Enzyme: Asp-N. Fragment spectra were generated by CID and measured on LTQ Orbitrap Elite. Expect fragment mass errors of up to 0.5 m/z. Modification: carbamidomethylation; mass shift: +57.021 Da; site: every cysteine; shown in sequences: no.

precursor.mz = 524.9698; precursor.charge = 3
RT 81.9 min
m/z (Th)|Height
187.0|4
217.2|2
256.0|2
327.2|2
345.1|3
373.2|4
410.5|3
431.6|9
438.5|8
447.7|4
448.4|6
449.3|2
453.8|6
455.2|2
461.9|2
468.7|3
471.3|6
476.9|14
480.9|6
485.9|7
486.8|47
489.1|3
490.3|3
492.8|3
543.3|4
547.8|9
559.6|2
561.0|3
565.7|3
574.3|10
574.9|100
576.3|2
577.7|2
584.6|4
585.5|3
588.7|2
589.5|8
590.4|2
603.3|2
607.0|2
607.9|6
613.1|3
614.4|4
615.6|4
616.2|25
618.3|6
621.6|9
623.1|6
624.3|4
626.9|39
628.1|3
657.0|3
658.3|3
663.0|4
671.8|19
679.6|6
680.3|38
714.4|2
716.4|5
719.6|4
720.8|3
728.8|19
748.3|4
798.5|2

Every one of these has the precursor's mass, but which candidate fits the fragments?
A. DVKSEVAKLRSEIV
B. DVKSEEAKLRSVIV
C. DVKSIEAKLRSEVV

A, sequence DVKSEVAKLRSEIV.

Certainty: 99%
Interpreted peaks:
y13+++ 486.8
y12++ 680.3
y11++ 616.2
b13++ 728.8
b12++ 671.8
b9-H2O++ 476.9
y6 716.4
b6 658.3
y5 603.3